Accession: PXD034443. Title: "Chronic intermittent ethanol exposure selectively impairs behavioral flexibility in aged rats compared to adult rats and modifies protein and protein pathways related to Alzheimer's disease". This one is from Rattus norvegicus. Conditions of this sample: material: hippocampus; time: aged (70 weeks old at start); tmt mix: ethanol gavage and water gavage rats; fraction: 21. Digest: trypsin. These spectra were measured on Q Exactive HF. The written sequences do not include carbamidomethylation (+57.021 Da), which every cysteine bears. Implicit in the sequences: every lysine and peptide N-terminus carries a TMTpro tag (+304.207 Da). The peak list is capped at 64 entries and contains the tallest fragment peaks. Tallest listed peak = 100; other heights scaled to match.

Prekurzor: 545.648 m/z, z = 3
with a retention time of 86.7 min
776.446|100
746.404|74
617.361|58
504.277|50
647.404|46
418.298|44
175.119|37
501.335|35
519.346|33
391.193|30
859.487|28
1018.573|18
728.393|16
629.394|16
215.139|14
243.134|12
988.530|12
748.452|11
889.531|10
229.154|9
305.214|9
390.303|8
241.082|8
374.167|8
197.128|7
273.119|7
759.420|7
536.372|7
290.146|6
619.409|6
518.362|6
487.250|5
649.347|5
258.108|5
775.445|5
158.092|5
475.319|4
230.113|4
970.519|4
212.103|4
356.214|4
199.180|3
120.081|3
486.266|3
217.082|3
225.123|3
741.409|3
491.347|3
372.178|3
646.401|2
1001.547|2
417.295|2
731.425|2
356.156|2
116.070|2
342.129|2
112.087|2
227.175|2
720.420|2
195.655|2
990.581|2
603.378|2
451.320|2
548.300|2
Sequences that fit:
#1 LTQELEILTDR (confidence 99%)
Modified residues: only the fixed ones; Theoretical neutral mass: 1633.9211 Da; Explained intensity: 91%; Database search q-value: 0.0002; Species: Rattus norvegicus; Measured neutral mass: 1633.922 Da; Residues whose order the peaks leave open: none
Explained peaks: 112.087 -> Imm-R-NH3 | 158.092 -> y1-NH3+ | 175.119 -> y1+ | 197.128 -> internal-LT-H2O | 199.180 -> internal-IL-CO | 212.103 -> internal-TQ-H2O | 215.139 -> internal-LT | 217.082 -> internal-TD | 225.123 -> internal-EL-H2O | 227.175 -> internal-IL | 230.113 -> internal-TQ | 243.134 -> internal-EL | 258.108 -> internal-QE | 273.119 -> y2-NH3+ | 290.146 -> y2+ | 305.214 -> cleaved tag | 372.178 -> internal-ELE | 374.167 -> y3-NH3+ | 390.303 -> a1+ | 391.193 -> y3+ | 418.298 -> b1+ | 486.266 -> y4-H2O+ | 487.250 -> y4-NH3+ | 491.347 -> a2+ | 501.335 -> b2-H2O+ | 504.277 -> y4+ | 519.346 -> b2+ | 617.361 -> y5+ | 619.409 -> a3+ | 629.394 -> b3-H2O+ | 647.404 -> b3+ | 728.393 -> y6-H2O+ | 746.404 -> y6+ | 748.452 -> a4+ | 759.420 -> b4-NH3+ | 776.446 -> b4+ | 859.487 -> y7+ | 889.531 -> b5+ | 970.519 -> y8-H2O+ | 988.530 -> y8+ | 990.581 -> a6+ | 1001.547 -> b6-NH3+ | 1018.573 -> b6+